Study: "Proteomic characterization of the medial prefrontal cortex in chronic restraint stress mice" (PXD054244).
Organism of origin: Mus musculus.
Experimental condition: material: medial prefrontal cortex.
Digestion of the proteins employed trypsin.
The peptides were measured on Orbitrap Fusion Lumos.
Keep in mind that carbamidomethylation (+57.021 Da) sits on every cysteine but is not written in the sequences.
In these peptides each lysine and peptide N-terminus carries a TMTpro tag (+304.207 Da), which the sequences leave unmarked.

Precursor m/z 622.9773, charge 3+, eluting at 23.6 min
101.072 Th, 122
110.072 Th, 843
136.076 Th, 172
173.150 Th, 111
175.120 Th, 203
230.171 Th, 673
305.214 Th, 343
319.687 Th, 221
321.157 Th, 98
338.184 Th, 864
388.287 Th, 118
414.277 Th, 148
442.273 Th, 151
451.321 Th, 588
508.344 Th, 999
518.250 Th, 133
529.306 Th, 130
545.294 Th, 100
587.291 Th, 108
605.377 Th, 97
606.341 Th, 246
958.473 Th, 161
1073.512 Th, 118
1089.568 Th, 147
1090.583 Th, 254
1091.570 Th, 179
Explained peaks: 175.120 = y1, 338.184 = y2, 958.473 = y8, 442.273 = b1, 529.306 = b2, 321.157 = y2-NH3, 518.250 = b7-H2O++, 414.277 = a1, 101.072 = Q immonium, 110.072 = H immonium, 136.076 = Y immonium, 305.214 = whole tag
Assignment: HSHQDSGFITDYR
Chance of being right: 90%
Runners-up: none
Mods: only the fixed ones; Chemical formula: C75[13C]7H120N22[15N]2O26; Mass error: +6.4 ppm; Matched intensity: 46%; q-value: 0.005; Organism: Mus musculus; Stretches of unproven order: H3-D5, S6-D11